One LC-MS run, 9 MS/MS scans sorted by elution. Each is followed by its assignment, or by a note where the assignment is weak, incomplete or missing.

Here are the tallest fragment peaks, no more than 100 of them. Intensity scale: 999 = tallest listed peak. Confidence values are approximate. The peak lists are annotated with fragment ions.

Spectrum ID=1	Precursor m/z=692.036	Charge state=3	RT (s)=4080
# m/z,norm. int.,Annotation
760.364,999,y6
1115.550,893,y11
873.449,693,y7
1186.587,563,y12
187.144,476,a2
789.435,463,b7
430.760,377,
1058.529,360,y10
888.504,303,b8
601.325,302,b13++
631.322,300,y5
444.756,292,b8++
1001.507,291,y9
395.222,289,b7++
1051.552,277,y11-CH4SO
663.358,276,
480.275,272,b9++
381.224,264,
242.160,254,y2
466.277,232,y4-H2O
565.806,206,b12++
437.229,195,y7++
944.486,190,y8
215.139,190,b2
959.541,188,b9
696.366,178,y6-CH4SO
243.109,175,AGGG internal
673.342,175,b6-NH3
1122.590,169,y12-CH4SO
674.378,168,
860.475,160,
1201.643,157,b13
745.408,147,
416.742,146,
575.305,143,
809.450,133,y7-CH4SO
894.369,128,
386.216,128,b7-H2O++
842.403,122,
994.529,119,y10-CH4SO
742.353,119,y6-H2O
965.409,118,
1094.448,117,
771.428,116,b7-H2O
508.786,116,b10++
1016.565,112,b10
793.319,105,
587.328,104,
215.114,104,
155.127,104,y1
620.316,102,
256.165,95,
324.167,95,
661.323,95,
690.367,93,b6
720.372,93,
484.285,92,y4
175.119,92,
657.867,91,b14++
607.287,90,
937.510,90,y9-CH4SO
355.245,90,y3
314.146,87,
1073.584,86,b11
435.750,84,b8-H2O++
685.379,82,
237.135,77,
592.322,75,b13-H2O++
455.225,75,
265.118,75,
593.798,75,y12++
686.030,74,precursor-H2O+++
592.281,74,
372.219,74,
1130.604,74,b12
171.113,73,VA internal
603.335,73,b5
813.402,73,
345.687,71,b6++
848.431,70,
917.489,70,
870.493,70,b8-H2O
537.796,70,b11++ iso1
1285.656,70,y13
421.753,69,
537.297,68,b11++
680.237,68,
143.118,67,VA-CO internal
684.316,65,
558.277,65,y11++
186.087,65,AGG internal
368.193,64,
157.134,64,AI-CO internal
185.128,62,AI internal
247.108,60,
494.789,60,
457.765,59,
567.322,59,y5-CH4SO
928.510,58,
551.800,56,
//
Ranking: {"TIK(+8.01)HDSVVAGGGAIEM(+15.99)ELSK(+8.01)": 0.99}
Monoisotopic mass: 2073.0747 Da

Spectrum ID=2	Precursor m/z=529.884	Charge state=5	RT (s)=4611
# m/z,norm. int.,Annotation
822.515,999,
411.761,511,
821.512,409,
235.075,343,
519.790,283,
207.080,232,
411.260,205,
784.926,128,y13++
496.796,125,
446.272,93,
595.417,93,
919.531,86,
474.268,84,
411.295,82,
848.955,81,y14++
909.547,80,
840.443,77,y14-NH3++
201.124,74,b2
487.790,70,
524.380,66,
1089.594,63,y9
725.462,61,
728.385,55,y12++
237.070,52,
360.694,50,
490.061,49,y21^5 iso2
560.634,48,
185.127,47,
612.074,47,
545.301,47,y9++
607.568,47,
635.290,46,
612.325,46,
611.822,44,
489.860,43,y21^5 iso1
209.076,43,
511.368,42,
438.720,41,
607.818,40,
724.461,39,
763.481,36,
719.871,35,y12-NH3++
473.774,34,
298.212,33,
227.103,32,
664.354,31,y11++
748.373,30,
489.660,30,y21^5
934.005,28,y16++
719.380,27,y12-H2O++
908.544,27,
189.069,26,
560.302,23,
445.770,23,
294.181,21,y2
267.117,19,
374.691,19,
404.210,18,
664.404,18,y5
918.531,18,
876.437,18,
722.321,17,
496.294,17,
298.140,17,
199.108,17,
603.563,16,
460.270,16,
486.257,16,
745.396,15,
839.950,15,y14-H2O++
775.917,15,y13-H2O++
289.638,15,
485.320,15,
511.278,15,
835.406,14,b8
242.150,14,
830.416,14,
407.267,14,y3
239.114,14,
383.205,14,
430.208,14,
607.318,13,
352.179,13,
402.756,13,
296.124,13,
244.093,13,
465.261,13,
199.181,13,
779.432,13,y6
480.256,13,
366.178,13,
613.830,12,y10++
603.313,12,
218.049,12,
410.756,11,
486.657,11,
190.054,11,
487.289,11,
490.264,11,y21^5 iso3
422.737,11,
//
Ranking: {"LSPNHTQGLQLQTHPNVDKELFK at M+1": 0.90}
Monoisotopic mass: 2643.3769 Da

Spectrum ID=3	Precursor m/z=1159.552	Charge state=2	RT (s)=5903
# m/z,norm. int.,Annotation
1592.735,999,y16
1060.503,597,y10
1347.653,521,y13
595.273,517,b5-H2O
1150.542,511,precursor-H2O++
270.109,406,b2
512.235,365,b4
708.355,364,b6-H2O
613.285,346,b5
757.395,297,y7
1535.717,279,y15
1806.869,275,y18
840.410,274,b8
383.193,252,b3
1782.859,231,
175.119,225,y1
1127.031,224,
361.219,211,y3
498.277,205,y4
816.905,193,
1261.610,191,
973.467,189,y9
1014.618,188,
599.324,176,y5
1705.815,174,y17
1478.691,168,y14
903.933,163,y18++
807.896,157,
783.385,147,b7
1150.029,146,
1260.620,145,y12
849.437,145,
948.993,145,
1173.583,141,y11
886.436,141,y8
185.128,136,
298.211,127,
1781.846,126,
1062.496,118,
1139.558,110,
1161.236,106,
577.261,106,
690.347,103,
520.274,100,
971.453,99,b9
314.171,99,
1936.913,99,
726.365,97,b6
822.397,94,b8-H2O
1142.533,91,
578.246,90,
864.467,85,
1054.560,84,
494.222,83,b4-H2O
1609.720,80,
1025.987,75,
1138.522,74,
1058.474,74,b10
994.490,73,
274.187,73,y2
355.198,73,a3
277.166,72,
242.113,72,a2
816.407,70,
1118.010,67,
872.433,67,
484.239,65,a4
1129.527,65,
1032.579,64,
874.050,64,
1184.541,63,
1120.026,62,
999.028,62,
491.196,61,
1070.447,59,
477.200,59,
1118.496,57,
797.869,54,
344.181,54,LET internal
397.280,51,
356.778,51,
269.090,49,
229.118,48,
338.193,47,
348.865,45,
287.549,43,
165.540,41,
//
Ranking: {"(+26.02)-ENLETLGGMSSISSEGTTHSVR": 0.90}
Monoisotopic mass: 2317.0856 Da

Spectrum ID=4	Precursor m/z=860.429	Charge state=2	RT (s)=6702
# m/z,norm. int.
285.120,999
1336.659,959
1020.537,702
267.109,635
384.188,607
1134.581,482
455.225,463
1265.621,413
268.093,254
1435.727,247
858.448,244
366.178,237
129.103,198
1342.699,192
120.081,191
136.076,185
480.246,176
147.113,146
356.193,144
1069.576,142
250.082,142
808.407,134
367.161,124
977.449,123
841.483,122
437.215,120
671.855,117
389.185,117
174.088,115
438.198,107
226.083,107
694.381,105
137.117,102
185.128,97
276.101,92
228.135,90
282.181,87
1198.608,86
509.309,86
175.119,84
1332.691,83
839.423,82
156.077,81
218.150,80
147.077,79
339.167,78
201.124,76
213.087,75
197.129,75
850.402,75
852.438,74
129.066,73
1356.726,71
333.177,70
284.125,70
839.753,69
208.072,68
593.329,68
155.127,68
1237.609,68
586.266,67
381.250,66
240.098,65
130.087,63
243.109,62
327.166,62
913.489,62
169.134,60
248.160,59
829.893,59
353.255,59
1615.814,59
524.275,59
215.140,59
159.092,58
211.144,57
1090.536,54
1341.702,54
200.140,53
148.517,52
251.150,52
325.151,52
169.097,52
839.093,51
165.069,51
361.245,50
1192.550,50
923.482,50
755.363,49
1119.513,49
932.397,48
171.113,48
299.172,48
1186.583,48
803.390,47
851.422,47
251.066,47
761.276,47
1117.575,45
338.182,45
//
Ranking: unidentified

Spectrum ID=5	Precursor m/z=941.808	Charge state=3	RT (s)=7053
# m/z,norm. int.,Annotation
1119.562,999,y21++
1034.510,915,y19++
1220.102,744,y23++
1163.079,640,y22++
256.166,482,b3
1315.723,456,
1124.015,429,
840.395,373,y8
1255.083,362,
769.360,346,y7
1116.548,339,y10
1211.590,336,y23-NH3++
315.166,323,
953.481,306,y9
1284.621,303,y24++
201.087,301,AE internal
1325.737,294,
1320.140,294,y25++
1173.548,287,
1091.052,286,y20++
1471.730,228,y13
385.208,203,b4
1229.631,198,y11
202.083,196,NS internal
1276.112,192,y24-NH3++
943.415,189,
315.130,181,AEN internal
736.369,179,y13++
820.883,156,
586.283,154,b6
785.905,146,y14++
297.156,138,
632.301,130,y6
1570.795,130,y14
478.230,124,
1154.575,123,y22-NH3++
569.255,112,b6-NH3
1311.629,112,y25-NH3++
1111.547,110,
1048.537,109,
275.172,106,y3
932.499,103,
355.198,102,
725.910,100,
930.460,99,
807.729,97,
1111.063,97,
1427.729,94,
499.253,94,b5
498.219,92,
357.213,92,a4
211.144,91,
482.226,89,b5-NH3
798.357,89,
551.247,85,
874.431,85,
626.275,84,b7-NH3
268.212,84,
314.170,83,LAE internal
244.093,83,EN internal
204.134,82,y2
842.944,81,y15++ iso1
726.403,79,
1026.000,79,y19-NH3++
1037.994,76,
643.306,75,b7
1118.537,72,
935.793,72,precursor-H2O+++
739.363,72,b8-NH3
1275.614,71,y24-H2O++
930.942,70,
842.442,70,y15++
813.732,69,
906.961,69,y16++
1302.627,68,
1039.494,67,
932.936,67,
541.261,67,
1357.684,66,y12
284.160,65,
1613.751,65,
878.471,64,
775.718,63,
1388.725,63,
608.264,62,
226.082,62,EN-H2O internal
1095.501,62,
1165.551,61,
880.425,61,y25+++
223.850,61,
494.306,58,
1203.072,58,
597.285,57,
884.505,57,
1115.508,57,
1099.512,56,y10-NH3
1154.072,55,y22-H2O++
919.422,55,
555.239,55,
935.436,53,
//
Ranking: {"ALAENSGIN(-17.03)GTEIVNQLYLAHNNEAGK": 0.70}

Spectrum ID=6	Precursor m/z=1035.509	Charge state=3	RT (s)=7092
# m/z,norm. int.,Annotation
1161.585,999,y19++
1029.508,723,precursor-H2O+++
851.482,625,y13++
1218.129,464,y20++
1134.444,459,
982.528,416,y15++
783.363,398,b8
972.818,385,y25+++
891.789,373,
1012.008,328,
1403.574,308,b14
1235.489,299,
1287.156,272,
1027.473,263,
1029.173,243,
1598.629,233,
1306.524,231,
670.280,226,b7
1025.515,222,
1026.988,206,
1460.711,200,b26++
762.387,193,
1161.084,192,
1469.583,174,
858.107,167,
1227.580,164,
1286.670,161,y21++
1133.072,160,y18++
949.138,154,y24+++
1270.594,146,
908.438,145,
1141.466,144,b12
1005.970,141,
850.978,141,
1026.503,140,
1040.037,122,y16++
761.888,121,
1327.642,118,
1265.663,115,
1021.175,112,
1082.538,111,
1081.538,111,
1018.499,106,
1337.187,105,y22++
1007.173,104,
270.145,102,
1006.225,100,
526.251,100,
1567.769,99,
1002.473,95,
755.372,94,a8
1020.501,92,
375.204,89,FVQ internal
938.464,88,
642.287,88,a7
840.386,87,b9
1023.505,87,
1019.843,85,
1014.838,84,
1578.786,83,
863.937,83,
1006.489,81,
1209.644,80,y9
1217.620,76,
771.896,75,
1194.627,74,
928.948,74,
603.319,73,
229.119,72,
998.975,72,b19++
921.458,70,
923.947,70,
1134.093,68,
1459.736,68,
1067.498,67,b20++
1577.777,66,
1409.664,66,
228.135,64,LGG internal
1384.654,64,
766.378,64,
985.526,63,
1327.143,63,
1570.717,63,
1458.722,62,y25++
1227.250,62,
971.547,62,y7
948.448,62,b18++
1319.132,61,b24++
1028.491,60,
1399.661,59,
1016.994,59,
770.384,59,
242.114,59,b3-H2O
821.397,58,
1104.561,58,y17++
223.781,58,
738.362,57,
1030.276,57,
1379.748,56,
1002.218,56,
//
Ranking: {"STAGDTHLGGEDFDNR(+10.01)LVTHFVQEFK(+8.01)R(+10.01)": 0.99}
Monoisotopic mass: 3103.5106 Da

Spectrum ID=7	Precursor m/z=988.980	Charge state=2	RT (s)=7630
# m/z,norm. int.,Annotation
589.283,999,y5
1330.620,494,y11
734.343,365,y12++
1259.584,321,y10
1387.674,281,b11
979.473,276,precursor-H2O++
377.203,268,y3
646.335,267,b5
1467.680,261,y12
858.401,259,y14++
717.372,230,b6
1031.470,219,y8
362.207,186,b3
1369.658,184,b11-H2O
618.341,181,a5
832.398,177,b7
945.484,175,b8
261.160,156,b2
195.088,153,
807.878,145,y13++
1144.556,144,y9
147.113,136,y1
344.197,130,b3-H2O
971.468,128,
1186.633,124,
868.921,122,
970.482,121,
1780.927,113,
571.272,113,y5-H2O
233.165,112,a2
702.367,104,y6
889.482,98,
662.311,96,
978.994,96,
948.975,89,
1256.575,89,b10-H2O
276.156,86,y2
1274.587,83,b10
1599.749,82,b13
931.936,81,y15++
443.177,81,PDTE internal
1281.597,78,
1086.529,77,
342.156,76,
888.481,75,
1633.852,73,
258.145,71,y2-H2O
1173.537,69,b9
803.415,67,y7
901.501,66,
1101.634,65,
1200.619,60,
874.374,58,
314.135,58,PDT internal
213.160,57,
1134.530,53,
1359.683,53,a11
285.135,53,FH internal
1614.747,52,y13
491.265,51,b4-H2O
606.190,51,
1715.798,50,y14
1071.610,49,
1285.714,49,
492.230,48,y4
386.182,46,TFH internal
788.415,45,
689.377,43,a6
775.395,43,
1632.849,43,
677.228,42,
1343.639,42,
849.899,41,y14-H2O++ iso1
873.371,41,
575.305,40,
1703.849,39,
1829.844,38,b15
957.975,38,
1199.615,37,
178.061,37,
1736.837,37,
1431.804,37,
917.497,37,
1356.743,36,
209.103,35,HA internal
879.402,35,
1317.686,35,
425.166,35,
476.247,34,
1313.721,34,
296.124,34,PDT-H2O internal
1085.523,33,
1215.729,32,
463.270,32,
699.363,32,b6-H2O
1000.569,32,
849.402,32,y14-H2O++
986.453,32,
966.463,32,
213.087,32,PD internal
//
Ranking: {"LFTFHADIC(+125.05)TLPDTEK at M+1": 0.99}
Monoisotopic mass: 1974.9397 Da

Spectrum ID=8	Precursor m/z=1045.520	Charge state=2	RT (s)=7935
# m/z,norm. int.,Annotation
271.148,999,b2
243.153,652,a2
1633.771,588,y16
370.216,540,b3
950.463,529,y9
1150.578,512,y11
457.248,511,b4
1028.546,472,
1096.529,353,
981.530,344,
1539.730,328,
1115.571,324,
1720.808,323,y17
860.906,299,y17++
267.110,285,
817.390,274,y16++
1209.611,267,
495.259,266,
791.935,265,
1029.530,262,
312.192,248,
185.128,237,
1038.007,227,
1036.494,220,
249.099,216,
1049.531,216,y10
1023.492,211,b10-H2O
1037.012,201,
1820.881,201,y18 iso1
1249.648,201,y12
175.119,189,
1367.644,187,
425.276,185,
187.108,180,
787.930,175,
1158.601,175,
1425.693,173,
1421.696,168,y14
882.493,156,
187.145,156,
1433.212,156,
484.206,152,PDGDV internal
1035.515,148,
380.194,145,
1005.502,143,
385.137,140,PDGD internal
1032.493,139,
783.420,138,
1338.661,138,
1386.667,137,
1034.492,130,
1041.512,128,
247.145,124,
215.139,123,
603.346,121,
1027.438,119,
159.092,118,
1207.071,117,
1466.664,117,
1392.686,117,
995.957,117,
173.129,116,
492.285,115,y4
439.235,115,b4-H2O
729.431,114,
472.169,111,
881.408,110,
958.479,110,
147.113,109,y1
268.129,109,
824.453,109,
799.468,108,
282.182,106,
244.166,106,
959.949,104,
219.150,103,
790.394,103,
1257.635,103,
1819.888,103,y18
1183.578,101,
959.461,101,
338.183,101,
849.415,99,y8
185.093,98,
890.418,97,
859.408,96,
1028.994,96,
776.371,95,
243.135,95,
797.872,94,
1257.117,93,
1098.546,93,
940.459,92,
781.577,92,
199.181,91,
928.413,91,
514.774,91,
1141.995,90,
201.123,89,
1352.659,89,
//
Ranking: {"(+26.02)-IMVSPDGDVTVTNDGATIMK": 0.85}
Monoisotopic mass: 2089.0071 Da

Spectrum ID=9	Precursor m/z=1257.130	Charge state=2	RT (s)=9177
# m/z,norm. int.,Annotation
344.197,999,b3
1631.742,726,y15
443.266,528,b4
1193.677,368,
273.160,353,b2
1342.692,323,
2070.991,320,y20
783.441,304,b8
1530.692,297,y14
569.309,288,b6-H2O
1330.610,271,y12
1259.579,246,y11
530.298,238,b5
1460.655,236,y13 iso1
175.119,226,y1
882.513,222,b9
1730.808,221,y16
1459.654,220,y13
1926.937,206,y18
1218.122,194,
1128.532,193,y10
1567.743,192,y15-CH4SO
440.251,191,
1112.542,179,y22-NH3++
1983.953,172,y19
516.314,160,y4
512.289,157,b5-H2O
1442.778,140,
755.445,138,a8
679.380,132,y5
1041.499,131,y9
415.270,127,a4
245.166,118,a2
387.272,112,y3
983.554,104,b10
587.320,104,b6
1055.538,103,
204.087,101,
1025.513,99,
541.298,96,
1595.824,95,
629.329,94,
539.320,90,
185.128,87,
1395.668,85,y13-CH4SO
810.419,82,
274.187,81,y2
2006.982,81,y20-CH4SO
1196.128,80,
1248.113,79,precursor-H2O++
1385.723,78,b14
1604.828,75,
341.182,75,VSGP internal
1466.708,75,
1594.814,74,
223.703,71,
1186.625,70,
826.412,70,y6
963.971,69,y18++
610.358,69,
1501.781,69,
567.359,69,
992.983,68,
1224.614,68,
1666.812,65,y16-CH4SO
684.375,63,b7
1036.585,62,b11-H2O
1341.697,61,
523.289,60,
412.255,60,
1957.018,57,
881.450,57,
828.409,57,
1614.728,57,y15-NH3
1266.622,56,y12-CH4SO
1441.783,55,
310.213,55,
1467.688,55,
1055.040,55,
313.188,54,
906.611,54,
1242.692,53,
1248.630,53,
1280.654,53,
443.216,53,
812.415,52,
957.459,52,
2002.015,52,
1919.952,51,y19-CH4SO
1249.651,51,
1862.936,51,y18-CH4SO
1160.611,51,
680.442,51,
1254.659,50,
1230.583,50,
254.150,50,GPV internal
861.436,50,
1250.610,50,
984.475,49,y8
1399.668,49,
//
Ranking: {"(+26.02)-VFAVSGPVVTAEAMSGSAM(+15.99)YELVR": 0.55, "(+26.02)-VFAVSGPVVTAEAM(+15.99)SGSAMYELVR": 0.35}
The site of the modification is ambiguous.

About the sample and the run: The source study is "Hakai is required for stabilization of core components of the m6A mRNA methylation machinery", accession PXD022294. Sample source (organism): Drosophila melanogaster. Experimental condition: strain: S2R+; material: cells; silac mix: Hakai knockdown (heavy) vs lacZ control knockdown (light), forward. Digestion was done with trypsin. Spectra were recorded on Q Exactive Plus using HCD fragmentation.